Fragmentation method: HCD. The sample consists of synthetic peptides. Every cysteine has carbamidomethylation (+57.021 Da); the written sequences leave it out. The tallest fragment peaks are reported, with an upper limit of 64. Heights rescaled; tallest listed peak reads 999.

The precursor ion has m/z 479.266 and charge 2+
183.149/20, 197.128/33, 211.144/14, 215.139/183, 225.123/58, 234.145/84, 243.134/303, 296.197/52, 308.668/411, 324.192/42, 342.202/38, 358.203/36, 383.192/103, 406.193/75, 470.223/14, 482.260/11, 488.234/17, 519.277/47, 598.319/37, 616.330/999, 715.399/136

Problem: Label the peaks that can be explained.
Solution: 183.149 [int PL-CO]; 197.128 [int VP]; 211.144 [int PL]; 215.139 [a2]; 225.123 [b2-H2O]; 234.145 [y2]; 243.134 [b2]; 308.668 [y6(2+)]; 324.192 [b3-H2O]; 342.202 [b3]; 358.203 [y7(2+)]; 383.192 [int PLGD]; 406.193 [y4]; 470.223 [int PLGDS]; 519.277 [y5]; 598.319 [y6-H2O]; 616.330 [y6]; 715.399 [y7]

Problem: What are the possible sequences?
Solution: ELVPLGDSK (prob. 0.99)

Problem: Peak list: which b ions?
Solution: b2 and b3.

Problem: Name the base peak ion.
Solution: m/z 616.330 corresponds to y6, i.e. the last 6 residues (PLGDSK), charge 1+.

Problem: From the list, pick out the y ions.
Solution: y2, y4, y5, y6 and y7.

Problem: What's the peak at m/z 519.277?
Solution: What appears at m/z 519.277 is y5, namely the last 5 residues (LGDSK), charge 1+.